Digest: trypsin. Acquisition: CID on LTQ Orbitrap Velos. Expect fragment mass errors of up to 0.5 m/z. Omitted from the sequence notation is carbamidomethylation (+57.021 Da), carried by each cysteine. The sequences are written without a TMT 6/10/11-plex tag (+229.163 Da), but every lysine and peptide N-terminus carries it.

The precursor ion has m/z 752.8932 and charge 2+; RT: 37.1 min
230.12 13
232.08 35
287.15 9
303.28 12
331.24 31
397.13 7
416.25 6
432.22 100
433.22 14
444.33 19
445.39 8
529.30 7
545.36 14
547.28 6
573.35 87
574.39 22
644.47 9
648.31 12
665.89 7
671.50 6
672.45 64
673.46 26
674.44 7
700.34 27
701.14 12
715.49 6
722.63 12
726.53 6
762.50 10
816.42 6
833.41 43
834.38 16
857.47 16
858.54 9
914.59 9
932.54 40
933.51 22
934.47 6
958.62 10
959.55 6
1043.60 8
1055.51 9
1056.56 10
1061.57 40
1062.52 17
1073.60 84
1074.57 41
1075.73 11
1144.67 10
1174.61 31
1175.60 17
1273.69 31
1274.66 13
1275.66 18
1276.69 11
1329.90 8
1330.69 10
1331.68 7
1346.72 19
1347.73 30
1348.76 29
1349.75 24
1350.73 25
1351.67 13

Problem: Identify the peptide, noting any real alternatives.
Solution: TIEVANTDAEGR, probability 99%

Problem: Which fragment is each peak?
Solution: 232.08 [y2], 303.28 [a1], 331.24 [b1], 416.25 [a2], 432.22 [y4], 433.22 [y4 isotope], 444.33 [b2], 445.39 [b2 isotope], 529.30 [y5-H2O], 545.36 [a3], 547.28 [y5], 573.35 [b3], 574.39 [b3 isotope], 644.47 [a4], 648.31 [y6], 672.45 [b4], 673.46 [b4 isotope], 715.49 [a5], 726.53 [b5-NH3], 762.50 [y7], 816.42 [y8-NH3], 833.41 [y8], 834.38 [y8 isotope], 857.47 [b6], 858.54 [b6 isotope], 932.54 [y9], 933.51 [y9 isotope], 958.62 [b7], 959.55 [b7 isotope], 1043.60 [y10-H2O], 1055.51 [b8-H2O], 1056.56 [b8-NH3], 1061.57 [y10], 1062.52 [y10 isotope], 1073.60 [b8], 1074.57 [b8 isotope], 1144.67 [b9], 1174.61 [y11], 1175.60 [y11 isotope], 1273.69 [b10], 1274.66 [b10 isotope], 1330.69 [b11], 1331.68 [b11 isotope]

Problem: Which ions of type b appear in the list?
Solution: b1, b2, b3, b4, b6, b7, b8, b9, b10 and b11.

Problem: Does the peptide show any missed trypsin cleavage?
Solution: Missed cleavages: none.